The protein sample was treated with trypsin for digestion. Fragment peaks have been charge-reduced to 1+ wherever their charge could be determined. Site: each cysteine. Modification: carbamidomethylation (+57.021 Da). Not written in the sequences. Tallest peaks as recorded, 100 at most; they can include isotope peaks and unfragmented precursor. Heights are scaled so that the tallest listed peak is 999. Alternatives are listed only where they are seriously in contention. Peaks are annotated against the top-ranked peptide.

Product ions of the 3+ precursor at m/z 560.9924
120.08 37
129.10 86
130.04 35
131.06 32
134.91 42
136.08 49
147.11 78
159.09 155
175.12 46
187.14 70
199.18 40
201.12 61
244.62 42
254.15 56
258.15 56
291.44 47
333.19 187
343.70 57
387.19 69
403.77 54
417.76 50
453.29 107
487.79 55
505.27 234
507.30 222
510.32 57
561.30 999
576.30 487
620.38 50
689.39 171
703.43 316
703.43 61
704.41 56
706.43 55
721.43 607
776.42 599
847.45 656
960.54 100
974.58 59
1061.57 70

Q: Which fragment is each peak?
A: 129.10 y1-H2O, 147.11 y1, 201.12 SL internal, 244.62 y4-NH3++, 254.15 b4++, 258.15 y2-H2O, 387.19 y3-NH3, 417.76 b7++, 453.29 b8++, 487.79 b9-H2O++, 505.27 y4, 507.30 b4, 576.30 y5, 620.38 b5, 689.39 y6, 703.43 b13++, 704.41 b6-NH3, 721.43 b6, 776.42 y7, 847.45 y8, 960.54 y9, 974.58 b9-H2O, 1061.57 y10

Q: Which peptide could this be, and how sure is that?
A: KLQHLTIASLATQEK
Certainty: near certain, 99%

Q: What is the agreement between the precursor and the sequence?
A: m/z calculated: 560.9929. Resulting error: -1.0 ppm.